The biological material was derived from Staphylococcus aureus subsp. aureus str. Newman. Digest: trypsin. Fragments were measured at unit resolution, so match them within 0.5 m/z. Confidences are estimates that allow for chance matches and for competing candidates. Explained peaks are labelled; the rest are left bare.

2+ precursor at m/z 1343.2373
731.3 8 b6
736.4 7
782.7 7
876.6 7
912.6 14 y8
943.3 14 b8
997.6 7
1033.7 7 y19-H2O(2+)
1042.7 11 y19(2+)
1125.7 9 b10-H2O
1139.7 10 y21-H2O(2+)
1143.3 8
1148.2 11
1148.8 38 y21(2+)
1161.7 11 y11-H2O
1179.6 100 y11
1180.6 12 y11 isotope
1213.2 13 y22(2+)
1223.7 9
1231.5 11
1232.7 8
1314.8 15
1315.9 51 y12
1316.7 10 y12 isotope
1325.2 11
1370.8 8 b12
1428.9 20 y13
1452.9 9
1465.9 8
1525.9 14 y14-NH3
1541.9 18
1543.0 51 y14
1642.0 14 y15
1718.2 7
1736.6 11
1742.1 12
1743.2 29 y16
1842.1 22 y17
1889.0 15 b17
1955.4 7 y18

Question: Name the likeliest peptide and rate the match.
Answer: FIEPDEIVTVNIK(+8)PAVDQSVQSLK(+8), 99%

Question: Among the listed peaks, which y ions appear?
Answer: y8, y11, y12, y13, y14, y15, y16, y17, y18, y19, y21 and y22.